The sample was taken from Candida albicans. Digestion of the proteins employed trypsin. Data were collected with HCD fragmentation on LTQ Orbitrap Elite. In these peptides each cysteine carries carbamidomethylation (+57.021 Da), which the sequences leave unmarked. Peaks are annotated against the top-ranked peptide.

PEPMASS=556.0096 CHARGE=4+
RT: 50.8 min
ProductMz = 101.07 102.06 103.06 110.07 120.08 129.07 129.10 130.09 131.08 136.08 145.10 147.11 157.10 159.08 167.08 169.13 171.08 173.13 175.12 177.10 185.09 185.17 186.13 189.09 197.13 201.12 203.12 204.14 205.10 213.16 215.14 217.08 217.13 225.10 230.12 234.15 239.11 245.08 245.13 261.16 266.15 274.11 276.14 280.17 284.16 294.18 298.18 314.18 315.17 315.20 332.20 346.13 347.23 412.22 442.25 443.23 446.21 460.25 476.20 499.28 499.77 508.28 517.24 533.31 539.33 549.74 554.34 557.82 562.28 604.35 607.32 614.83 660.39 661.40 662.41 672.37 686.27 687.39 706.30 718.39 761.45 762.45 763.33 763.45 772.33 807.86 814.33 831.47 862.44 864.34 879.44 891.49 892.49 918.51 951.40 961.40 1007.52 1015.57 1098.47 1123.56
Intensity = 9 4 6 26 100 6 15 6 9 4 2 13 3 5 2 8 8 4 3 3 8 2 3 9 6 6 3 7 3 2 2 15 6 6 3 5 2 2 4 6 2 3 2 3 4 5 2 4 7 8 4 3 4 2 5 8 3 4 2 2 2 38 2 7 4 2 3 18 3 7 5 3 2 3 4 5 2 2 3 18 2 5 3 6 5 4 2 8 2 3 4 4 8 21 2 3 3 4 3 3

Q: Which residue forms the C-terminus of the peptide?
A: Lysine (K)

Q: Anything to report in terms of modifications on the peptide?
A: None to report.

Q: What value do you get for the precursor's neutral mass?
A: Using (m/z − 1.00728) × 4, the mass is 2220.009 Da.

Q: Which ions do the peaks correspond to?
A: 147.11: y1 +K; 204.14: y2 +G; 332.20: y3 +Q; 460.25: y4 +Q; 607.32: y5 +F; 879.44: y8 +SNA; 1123.56: y10 +PF; 562.28: y10(2+); 205.10: b2 +FG; 961.40: b9; 1098.47: b10 +H; 549.74: b10(2+); 772.33: b14(2+); 807.86: b15(2+) +A; 129.10: y1-H2O; 130.09: y1-NH3; 186.13: y2-H2O; 314.18: y3-H2O; 315.17: y3-NH3; 442.25: y4-H2O; 443.23: y4-NH3; 706.30: b13-H2O(2+); 763.33: b14-H2O(2+); 177.10: a2; 446.21: internal-PFSN; 517.24: internal-PFSNA; 101.07: imm Q; 102.06: imm E; 110.07: imm H; 120.08: imm F

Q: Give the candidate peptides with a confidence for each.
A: FGTSHSSEQHPFSNAFQQGK
Reliability: firm, 99%

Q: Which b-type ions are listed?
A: b2, b9, b10, b14 and b15.

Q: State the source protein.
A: Dihydroorotate dehydrogenase (quinone), mitochondrial (URA9, Q874I4), residues 200 to 219.

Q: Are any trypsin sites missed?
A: No.